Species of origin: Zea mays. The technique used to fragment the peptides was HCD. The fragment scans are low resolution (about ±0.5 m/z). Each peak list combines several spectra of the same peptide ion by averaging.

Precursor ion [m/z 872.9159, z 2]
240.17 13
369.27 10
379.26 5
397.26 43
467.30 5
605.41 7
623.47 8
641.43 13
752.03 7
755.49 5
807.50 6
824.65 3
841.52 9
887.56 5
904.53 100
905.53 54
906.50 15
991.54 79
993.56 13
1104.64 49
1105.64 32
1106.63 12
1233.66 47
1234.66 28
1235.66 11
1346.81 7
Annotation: {"605.41": "y5+", "807.50": "y7+", "904.53": "y8+", "991.54": "y9+", "1104.64": "y10+", "1233.66": "y11+", "1346.81": "y12+", "641.43": "b6+", "841.52": "b8+", "887.56": "y8-NH3+", "623.47": "b6-H2O+", "905.53": "y8+ M+1", "1105.64": "y10+ M+1", "1234.66": "y11+ M+1"}
Suggested sequence: EDPGLELSPAMDALMR, probability 90%
PTMs: none
Elemental formula: C73H121N19O26S2
Calculated monoisotopic mass: 1743.8172 Da
Share of listed intensity explained: 76%
Bond coverage: 7 of 15